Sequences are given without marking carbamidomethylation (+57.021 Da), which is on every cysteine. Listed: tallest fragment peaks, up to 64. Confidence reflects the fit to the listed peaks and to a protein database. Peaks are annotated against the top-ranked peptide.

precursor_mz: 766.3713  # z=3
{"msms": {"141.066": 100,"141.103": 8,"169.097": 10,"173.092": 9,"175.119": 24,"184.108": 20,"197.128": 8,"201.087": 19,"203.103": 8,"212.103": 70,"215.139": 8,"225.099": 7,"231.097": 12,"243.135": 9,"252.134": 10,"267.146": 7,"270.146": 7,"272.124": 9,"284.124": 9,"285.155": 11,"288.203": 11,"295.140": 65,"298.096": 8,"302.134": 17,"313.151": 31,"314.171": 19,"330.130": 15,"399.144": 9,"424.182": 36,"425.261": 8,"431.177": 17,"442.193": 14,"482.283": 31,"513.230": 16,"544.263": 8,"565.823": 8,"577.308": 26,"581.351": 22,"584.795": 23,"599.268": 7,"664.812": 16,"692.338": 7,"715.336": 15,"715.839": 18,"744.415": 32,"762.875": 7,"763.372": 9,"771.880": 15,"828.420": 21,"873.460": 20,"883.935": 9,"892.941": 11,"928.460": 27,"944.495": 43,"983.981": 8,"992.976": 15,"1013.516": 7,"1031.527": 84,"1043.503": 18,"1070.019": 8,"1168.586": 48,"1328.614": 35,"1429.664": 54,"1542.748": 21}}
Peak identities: b(1) at 141.066; AT internal at 173.092; y(1) at 175.119; a(2) at 184.108; LT-H2O internal at 197.128; EA internal at 201.087; TE-CO internal at 203.103; b(2) at 212.103; LT internal at 215.139; HS internal at 225.099; TE internal at 231.097; EL internal at 243.135; ATE-H2O internal at 284.124; a(3) at 285.155; y(2) at 288.203; b(3)-H2O at 295.140; CH internal at 298.096; ATE internal at 302.134; b(3) at 313.151; AEL internal at 314.171; EAE internal at 330.130; TCH internal at 399.144; b(4)-H2O at 424.182; y(3) at 425.261; TEAE internal at 431.177; b(4) at 442.193; y(4) at 482.283; b(5) at 513.230; y(5) at 581.351; y(10)++ at 584.795; y(11)++ at 664.812; y(12)++ at 715.336; y(12)++ isotope at 715.839; y(6) at 744.415; y(13)-H2O++ at 762.875; y(13)-NH3++ at 763.372; y(13)++ at 771.880; y(14)++ at 828.420; y(7) at 873.460; y(15)-H2O++ at 883.935; y(15)++ at 892.941; y(16)++ at 928.460; y(8) at 944.495; y(17)-H2O++ at 983.981; y(17)++ at 992.976; y(9)-H2O at 1013.516; y(9) at 1031.527; y(18)++ at 1043.503; y(19)-H2O++ at 1070.019; y(10) at 1168.586; y(11) at 1328.614; y(12) at 1429.664; y(13) at 1542.748
Interpretation: (+43.01)-PATEAELLTCHSAEYVGHLR
Certainty: 0.99
Formula: C98H153N29O33S
Theoretical neutral mass: 2296.0906 Da
Cleavages seen: 19 of 19
Taxon: Homo sapiens

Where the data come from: The material is from Homo sapiens. Recorded for this sample: clinical group: histologically normal; time: adult; material: CD4+ T cells; extract: basic reversed-phase peptide fractionation; method: basic reversed-phase fractionation, LTQ Orbitrap Elite; fraction: 06. Proteins were cut into peptides with trypsin. Ions fragmented via HCD.